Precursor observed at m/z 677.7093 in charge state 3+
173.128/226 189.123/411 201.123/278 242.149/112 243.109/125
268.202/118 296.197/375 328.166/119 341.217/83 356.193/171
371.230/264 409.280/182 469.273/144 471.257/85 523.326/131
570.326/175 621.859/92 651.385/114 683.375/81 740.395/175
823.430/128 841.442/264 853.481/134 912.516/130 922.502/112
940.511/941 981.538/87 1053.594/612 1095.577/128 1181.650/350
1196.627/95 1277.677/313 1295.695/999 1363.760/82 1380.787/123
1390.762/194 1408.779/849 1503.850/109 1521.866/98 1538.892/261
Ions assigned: 356.193 = b(4); 469.273 = b(5); 823.430 = y(7)
Potential peptides:
1) IANGLLVDLLDATEKGNFK - 60%
Neutral mass: 2030.106 Da

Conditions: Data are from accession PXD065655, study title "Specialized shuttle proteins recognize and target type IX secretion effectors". Sample source (organism): Flavobacterium johnsoniae. Experimental condition: strain: CJ1827 (streptomycin-resistant derivative of ATCC 17061); material: cell lysate; medium: Casitone Yeast Extract (CYE); extract: anti-GFP co-immunoprecipitation after DSSO cross-linking. Protease used: trypsin. Measured on Q Exactive Plus. Multiply charged fragments may be listed at their singly charged m/z, since the data were charge-deconvoluted.